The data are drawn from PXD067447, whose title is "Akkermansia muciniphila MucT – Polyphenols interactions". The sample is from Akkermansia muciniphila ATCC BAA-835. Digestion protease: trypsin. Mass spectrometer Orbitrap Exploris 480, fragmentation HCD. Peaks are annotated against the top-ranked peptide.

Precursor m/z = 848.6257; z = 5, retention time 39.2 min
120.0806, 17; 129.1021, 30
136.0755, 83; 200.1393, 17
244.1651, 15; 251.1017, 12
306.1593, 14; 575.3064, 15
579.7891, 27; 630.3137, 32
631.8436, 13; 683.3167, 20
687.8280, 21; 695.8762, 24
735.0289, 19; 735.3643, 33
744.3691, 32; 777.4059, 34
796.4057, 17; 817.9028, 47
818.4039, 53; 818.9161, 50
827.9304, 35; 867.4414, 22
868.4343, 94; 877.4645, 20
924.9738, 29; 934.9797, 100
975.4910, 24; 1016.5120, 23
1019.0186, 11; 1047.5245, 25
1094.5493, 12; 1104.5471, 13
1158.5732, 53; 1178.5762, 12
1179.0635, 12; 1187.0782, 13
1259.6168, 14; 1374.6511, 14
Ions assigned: y2+ 306.1593; y5+ 683.3167; y6+ 796.4057; y7+ 867.4414; y10+ 1158.5732; y10++ 579.7891; y11+ 1259.6168; y11++ 630.3137; y12+ 1374.6511; y12++ 687.8280; y13++ 744.3691; y14++ 817.9028; y15++ 868.4343; y16++ 924.9738; y17++ 975.4910; y18++ 1019.0186; y19++ 1047.5245; y20++ 1104.5471; b12++ 575.3064; b13++ 631.8436; b15++ 695.8762; b16++ 777.4059; b17++ 827.9304; b18++ 877.4645; b19++ 934.9797; b20++ 1016.5120; b22+++ 735.0289; y13-H2O++ 735.3643; b17-H2O++ 818.9161; b24-H2O++ 1187.0782; int(AK) 200.1393; imm F 120.0806; imm Y 136.0755; y14++ M+1 818.4039
Peptide candidates:
  VAKGEAGGITQHIGAYTVDYNGSTLTFLDTPGHAIFTEMR	99%
Mods: none; Molecular formula: C188H288N50O60S; Explained intensity: 92%; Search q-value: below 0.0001; Protein match: Translation initiation factor IF-2 (infB, B2UQQ3); Precursor neutral mass: 4238.092 Da